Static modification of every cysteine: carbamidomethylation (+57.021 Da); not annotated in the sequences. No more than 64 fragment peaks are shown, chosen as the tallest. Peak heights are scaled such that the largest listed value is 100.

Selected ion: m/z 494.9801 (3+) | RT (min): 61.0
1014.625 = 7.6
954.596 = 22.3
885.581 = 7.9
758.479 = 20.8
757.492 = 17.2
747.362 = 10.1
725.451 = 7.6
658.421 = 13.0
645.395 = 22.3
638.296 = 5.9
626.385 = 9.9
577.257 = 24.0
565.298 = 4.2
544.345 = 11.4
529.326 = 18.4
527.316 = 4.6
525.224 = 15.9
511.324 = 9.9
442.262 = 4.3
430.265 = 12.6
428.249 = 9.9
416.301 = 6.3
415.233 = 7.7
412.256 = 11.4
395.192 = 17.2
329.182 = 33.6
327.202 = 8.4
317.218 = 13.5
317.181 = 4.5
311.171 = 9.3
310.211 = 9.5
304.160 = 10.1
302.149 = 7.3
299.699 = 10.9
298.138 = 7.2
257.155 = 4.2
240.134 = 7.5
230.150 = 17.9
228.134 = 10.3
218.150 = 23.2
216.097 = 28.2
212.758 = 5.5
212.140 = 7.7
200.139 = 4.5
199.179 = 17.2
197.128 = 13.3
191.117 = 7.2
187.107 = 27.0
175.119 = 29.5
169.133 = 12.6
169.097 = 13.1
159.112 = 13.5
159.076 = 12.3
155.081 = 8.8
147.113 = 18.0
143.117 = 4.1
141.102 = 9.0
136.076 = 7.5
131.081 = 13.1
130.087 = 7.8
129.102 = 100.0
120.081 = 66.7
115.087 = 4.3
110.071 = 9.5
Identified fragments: 147.113: y1 +K | 218.150: y2 +A | 317.218: y3 +V | 159.112: y3++ | 544.345: y5 +NL | 645.395: y6 +T | 758.479: y7 +L | 954.596: y9 +PV | 187.107: b2 +VS | 626.385: b6 | 725.451: b7 +V | 527.316: b10++ +LTN | 129.102: y1-H2O | 130.087: y1-NH3 | 200.139: y2-H2O | 169.097: b2-H2O | 511.324: b5-H2O | 310.211: int IPV | 311.171: int LTN-H2O | 317.181: int STK | 327.202: int NLV | 329.182: int LTN | 428.249: int VLTN | 430.265: int STKI | 442.262: int LTNL
Possible identities:
#1 VSTKIPVLTNLVAK [very strong]
Modifications: none; Formula: C68H123N17O19; Calculated monoisotopic mass: 1481.9181 Da; Mass error: +0.2 ppm; Intensity explained: 46%; Measured neutral mass: 1481.918 Da

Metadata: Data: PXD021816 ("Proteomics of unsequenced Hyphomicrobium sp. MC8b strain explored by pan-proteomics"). Sample from Hyphomicrobium sp. MC8b. Experimental condition: strain: MC8b; material: cells; medium: mineral minimal medium; time: exponential phase; genome: PRJEB40967. The enzyme used for digestion was trypsin. Instrument used: Q Exactive HF.